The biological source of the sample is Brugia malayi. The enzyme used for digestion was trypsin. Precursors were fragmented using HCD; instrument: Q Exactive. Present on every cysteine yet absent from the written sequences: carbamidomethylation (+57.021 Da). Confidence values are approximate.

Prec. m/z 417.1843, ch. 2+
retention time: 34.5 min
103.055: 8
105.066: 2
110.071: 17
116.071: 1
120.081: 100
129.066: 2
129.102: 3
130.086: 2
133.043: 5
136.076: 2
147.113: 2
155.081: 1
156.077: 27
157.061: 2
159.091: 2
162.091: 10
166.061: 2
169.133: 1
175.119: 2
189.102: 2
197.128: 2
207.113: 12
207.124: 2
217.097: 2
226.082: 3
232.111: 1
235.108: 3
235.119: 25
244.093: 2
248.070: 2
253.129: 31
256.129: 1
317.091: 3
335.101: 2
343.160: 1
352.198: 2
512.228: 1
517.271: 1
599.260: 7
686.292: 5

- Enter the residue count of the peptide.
  The peptide has 7 residues.

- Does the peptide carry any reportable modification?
  No reportable modification.

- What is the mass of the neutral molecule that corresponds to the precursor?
  First m/z − 1.00728, then × 2: 832.354 Da.

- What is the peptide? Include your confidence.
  {"FSSCVPH": 0.99}

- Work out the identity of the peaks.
    156.077 y1
  253.129 y2
  352.198 y3
  512.228 y4
  599.260 y5
  686.292 y6
  235.108 b2
  235.119 y2-H2O
  217.097 b2-H2O
  207.113 a2
  169.133 internal-VP-CO
  197.128 internal-VP
  248.070 internal-SC
  317.091 internal-SSC-H2O
  335.101 internal-SSC
  110.071 immonium H
  120.081 immonium F
  133.043 immonium C(cam)

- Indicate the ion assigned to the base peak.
  m/z: 120.081 | Ion: immonium F | Description: the immonium ion of phenylalanine

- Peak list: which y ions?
  y1, y2, y3, y4, y5 and y6.

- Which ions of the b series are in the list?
  b2.